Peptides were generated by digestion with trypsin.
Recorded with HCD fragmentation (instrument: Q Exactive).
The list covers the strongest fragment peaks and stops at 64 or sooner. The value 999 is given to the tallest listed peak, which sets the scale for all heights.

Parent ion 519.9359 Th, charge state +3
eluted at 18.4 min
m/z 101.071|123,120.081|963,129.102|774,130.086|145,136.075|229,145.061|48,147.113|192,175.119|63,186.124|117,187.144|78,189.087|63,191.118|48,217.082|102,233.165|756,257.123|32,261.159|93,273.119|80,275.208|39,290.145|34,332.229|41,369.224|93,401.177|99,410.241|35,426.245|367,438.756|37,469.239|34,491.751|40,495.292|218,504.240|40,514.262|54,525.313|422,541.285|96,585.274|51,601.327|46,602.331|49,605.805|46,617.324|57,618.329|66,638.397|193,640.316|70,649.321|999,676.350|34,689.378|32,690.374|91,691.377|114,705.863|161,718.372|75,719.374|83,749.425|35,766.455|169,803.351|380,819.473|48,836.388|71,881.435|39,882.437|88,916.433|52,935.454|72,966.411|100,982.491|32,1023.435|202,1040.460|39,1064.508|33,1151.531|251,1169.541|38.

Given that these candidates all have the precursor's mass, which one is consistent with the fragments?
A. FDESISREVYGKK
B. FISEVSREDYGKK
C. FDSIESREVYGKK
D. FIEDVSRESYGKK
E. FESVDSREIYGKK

Choose B, FISEVSREDYGKK.

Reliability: confident, 99%
Fragment matches:
ion	m/z
imm F	120.081
y1-H2O+	129.102
y1-NH3+	130.086
imm Y	136.075
y1+	147.113
int. GK	186.124
int. SE-CO	189.087
int. SE	217.082
a2+	233.165
b2+	261.159
y2+	275.208
y3+	332.229
int. RED	401.177
y8++	491.751
y4+	495.292
p-NH3+++	514.262
y9++	541.285
y10++	605.805
y11-H2O++	640.316
y11++	649.321
y12++	705.863
y8+	982.491